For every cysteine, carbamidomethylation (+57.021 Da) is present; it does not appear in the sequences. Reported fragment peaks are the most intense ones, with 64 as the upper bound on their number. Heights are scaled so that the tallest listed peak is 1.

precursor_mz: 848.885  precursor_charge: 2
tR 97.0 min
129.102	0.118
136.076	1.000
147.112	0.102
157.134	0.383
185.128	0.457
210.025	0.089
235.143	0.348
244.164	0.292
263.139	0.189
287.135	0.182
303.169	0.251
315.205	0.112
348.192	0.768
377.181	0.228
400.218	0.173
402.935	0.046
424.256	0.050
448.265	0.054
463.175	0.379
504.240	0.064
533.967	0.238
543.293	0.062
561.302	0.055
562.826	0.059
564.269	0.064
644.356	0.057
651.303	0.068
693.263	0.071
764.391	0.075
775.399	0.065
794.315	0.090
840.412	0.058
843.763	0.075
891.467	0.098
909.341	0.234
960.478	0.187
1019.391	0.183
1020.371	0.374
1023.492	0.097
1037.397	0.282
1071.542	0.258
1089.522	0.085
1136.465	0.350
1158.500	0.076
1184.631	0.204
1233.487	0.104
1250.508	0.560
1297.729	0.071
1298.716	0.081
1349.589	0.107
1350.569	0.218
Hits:
- AIYVNVQDTTEHCF (99%)
Molecular formula: C74H109N19O25S; Intensity explained: 63%; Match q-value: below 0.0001; Order not shown by the fragments: A1-I2, T10-E11, H12-F14
Fragment matches: 136.076 Imm-Y, 157.134 a2, 185.128 b2, 235.143 int YV-CO, 263.139 int YV, 348.192 b3, 377.181 int YVN, 463.175 y3, 543.293 b5-H2O, 561.302 b5, 693.263 y5, 794.315 y6, 909.341 y7, 1019.391 y8-H2O, 1020.371 y8-NH3, 1037.397 y8, 1136.465 y9, 1233.487 y10-NH3, 1250.508 y10, 1349.589 y11

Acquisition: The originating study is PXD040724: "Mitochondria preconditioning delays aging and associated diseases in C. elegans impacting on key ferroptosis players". The origin of the sample is Caenorhabditis elegans. The sample: material: whole worms; extract: tryptic digest of worm lysate. Enzyme used for proteolysis: trypsin. MS instrument: Q Exactive.